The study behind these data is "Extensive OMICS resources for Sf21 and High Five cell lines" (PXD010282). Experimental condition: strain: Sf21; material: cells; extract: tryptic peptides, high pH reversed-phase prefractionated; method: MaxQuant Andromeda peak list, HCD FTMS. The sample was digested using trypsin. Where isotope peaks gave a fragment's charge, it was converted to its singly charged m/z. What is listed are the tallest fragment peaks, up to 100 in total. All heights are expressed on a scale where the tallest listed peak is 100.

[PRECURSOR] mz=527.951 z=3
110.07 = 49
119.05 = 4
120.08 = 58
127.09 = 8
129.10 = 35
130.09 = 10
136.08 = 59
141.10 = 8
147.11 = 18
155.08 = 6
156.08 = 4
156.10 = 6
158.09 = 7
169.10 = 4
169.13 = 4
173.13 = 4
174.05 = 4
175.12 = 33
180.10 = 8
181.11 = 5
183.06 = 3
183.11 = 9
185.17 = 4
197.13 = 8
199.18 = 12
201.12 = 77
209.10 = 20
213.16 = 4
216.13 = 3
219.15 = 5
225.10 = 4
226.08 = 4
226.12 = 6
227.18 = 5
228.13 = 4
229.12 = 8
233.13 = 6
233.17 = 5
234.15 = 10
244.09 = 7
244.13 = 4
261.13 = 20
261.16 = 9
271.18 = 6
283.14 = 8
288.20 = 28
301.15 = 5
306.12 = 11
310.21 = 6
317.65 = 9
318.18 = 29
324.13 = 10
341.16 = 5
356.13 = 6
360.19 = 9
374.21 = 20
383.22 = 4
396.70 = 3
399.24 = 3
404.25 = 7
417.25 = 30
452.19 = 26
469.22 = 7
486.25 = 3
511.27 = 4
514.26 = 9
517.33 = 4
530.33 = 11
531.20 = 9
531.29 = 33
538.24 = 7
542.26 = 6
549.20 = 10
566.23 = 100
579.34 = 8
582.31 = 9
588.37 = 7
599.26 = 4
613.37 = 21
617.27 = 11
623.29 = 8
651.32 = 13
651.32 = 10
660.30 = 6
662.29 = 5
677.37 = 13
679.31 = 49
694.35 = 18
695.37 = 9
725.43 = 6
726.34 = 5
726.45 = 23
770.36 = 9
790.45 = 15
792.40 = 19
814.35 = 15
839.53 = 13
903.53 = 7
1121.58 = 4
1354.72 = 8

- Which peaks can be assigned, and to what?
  {"y1 +K": 147.11, "y2 +N": 261.16, "y3 +G": 318.18, "y4 +V": 417.25, "y5 +L": 530.33, "y6 +M(ox)": 677.37, "y7 +I": 790.45, "y8 +L": 903.53, "b2 +HA": 209.10, "b3 +D": 324.13, "b4 +Q": 452.19, "b5 +N": 566.23, "b6 +I": 679.31, "b7 +L": 792.40, "b7++": 396.70, "y1-H2O": 129.10, "y1-NH3": 130.09, "y2-NH3": 244.13, "y3-NH3": 301.15, "y4-H2O": 399.24, "y6-CH4SO": 613.37, "y7-CH4SO": 726.45, "y8-CH4SO": 839.53, "b3-H2O": 306.12, "b5-NH3": 549.20, "b6-NH3": 662.29, "a2": 181.11, "a5": 538.24, "a6": 651.32, "int. M(ox)LV": 360.19, "int. LIM(ox)": 374.21, "imm(H)": 110.07}

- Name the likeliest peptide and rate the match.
  HADQNILIM(ox)LVGNK
Estimated probability: 99%